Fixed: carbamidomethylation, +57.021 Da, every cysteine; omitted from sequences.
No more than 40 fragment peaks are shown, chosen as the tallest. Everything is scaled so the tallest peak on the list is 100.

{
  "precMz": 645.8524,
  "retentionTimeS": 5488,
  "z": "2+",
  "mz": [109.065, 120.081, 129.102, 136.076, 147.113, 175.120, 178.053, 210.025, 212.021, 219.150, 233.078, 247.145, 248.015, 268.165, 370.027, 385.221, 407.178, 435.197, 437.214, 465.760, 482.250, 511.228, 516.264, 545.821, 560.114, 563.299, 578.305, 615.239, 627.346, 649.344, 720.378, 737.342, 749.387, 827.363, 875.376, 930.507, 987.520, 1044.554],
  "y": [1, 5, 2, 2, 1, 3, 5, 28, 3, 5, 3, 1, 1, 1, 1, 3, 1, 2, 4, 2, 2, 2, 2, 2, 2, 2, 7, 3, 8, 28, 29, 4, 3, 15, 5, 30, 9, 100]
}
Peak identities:
ion	m/z
y11	1044.554
y9	930.507
y7	720.378
y6	649.344
y10	987.520
y5	578.305
F immonium	120.081
a2	219.150
y1	175.120
y9^2	465.760
internal GPL	268.165
b2	247.145
ID: VFGGPLAAQGAFR - 99%
Modifications: none
Calculated monoisotopic mass: 1289.6881 Da
Explained intensity: 67%
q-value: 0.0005
Protein's organism: Chlamydomonas reinhardtii
Precursor neutral mass: 1289.690 Da
Residues whose order the peaks leave open: V1-F2, P5-L6, Q9-F12

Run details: The sample originates from Chlamydomonas reinhardtii. Conditions of this sample: material: isolated lipid droplets; treatment: nitrogen starvation; genotype: wild type. Protease: trypsin. These spectra were measured on Q Exactive HF.